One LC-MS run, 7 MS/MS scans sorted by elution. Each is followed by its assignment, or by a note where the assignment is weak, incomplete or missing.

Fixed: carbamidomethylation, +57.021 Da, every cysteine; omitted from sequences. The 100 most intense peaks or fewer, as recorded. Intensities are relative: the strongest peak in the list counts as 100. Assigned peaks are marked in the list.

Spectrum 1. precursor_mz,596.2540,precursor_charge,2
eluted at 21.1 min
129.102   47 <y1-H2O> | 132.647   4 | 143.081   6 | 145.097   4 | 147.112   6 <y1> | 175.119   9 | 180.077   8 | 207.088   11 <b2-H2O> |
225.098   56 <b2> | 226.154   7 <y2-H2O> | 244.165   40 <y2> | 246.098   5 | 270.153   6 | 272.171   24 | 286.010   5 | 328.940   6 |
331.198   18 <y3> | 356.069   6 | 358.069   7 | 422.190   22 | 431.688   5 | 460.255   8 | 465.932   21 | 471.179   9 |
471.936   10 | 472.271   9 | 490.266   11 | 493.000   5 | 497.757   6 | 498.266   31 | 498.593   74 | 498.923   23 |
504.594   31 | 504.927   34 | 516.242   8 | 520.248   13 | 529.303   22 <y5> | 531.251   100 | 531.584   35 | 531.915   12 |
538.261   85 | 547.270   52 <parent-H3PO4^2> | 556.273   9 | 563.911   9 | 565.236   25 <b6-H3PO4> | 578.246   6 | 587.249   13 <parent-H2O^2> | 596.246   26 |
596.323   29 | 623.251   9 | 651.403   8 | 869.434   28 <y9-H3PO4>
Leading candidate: HSS[+79.9663]PSSPTSPK (confidence 55%); HSSPSS[+79.9663]PTSPK (confidence 30%); HSSPS[+79.9663]SPTSPK (confidence 10%)

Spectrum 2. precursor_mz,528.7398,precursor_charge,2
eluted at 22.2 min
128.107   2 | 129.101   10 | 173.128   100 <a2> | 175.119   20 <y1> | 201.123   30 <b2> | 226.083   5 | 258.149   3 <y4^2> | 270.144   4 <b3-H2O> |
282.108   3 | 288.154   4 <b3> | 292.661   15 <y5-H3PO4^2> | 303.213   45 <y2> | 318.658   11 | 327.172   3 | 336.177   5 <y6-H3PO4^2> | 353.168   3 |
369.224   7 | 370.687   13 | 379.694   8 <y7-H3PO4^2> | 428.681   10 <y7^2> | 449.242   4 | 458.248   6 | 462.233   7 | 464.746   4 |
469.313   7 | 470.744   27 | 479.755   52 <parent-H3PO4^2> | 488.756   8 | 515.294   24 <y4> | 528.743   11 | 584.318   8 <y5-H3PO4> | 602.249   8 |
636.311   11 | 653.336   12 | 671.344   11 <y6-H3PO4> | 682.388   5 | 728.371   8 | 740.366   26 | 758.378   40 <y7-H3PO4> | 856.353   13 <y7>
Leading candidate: SLSSS[+79.9663]PDKR (confidence 98%)

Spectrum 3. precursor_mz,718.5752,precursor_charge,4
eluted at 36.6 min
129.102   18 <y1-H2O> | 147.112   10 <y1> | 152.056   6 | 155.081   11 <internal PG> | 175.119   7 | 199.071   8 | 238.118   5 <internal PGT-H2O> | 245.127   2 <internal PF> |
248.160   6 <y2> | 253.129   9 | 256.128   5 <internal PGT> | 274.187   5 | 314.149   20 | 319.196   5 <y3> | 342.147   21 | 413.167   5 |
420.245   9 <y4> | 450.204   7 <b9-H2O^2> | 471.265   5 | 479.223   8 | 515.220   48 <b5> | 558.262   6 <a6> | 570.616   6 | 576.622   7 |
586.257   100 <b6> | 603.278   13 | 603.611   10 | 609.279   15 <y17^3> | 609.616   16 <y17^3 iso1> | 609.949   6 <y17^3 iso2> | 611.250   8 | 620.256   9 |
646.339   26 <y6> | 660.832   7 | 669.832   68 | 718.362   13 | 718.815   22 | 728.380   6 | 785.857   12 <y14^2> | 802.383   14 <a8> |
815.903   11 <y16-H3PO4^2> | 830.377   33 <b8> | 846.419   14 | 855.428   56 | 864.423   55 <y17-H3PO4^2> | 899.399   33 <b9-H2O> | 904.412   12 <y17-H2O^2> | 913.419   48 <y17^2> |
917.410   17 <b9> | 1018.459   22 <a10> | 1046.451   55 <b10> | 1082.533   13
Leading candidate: RGEGDAPFSEPGTTSTQRPSS[+79.9663]PETATK (confidence 65%); RGEGDAPFSEPGTTSTQRPS[+79.9663]SPETATK (confidence 10%); RGEGDAPFSEPGTTS[+79.9663]TQRPSSPETATK (confidence 10%); RGEGDAPFSEPGTT[+79.9663]STQRPSSPETATK (confidence 5%)

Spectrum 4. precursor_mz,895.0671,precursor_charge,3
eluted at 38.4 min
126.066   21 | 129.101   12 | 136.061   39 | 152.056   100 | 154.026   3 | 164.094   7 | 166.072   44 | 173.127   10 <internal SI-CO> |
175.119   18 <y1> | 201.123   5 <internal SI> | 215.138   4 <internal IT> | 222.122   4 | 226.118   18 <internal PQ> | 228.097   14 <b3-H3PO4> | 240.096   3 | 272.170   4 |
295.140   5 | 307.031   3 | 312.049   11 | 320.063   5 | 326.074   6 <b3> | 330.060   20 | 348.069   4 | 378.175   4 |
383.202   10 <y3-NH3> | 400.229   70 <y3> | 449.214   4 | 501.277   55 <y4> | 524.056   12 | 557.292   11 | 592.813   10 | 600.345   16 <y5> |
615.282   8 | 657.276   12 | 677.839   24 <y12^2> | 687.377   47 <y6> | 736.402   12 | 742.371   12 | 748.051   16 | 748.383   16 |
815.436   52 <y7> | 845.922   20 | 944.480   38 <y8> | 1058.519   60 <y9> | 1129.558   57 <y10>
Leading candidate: SGT[+79.9663]PPRQGSITS[+79.9663]PQANEQSVTPQR (confidence 40%); SGT[+79.9663]PPRQGS[+79.9663]ITSPQANEQSVTPQR (confidence 15%); S[+79.9663]GTPPRQGSITS[+79.9663]PQANEQSVTPQR (confidence 15%); SGT[+79.9663]PPRQGSIT[+79.9663]SPQANEQSVTPQR (confidence 10%)

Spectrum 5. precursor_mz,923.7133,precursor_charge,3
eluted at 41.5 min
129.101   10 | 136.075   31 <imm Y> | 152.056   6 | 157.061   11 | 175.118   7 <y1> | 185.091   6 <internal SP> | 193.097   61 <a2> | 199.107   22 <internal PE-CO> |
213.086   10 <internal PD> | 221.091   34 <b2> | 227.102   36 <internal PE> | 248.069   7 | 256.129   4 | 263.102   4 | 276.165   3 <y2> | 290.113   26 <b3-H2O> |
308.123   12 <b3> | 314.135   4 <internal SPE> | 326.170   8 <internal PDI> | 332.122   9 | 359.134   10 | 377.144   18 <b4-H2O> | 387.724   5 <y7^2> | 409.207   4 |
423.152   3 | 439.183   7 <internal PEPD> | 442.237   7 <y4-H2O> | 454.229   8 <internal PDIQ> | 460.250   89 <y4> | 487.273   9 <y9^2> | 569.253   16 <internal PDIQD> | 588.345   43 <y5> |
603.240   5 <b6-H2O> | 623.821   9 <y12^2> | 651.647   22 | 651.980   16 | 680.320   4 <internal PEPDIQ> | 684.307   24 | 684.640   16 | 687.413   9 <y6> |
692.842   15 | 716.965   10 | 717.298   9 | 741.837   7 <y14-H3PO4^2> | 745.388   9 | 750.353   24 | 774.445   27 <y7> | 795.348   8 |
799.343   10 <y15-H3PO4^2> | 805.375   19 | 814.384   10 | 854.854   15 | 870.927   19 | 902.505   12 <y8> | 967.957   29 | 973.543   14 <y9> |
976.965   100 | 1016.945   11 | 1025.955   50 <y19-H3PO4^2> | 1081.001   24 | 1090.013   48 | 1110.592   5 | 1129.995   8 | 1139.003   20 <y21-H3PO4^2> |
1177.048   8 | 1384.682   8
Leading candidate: GYSSPEPDIQDS[+79.9663]S[+79.9663]GSEAQSVKPSTR (confidence 75%); GYSSPEPDIQDS[+79.9663]SGS[+79.9663]EAQSVKPSTR (confidence 10%); GYSSPEPDIQDSS[+79.9663]GS[+79.9663]EAQSVKPSTR (confidence 10%)

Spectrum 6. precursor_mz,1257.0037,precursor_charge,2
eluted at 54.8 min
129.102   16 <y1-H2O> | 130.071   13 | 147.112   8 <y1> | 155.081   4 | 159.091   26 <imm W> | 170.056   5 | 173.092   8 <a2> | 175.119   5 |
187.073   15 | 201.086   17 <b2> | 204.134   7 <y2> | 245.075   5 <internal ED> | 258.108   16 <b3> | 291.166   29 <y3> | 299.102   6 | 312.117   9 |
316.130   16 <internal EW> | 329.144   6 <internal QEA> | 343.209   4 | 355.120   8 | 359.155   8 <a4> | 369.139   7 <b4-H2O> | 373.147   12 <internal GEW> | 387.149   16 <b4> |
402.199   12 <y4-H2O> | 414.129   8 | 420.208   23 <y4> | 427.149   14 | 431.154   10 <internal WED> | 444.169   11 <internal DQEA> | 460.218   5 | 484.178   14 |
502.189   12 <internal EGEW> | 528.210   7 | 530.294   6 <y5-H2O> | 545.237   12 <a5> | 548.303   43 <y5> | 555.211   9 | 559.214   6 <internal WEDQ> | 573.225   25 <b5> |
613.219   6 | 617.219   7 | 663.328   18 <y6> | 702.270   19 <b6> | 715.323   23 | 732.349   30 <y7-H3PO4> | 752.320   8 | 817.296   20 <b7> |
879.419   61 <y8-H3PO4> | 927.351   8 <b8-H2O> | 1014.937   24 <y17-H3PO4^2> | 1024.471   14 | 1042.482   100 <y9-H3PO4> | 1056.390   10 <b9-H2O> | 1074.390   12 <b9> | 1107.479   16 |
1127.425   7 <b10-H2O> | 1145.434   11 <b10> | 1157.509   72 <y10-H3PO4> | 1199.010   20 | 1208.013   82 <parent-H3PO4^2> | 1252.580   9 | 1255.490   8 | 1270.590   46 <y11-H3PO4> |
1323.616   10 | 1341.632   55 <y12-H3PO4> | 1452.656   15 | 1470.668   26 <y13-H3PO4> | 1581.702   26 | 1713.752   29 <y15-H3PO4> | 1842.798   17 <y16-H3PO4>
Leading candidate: AEGEWEDQEALDYFS[+79.9663]DKESGK (confidence 99%)

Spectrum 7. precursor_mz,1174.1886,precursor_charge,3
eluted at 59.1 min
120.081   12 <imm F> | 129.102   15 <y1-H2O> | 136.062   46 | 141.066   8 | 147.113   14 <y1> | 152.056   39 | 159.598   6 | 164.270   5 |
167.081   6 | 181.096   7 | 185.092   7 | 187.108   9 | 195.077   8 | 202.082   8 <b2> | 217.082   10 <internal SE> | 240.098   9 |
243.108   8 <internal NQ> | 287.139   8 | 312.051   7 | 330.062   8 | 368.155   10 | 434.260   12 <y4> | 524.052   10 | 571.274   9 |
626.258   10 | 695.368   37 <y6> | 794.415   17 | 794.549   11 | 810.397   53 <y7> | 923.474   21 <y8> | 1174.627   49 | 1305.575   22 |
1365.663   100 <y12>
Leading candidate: SNSTGQINFS[+79.9663]PGDNQAQSEIGEQQLDFNSTVK (confidence 25%); SNSTGQINFSPGDNQAQS[+79.9663]EIGEQQLDFNSTVK (confidence 20%); SNS[+79.9663]TGQINFSPGDNQAQSEIGEQQLDFNSTVK (confidence 10%)

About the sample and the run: The biological source of the sample is Homo sapiens. Urea lysis, trypsin digestion, Oasis HLB desalting, TiO2 phosphopeptide enrichment; LC-MS/MS on Dionex UltiMate 3000 with Q Exactive Plus, 60 min gradient, data-dependent HCD acquisition. Recorded for this sample: material: cancer cell line. Protease used: trypsin. Instrument | Q Exactive Plus.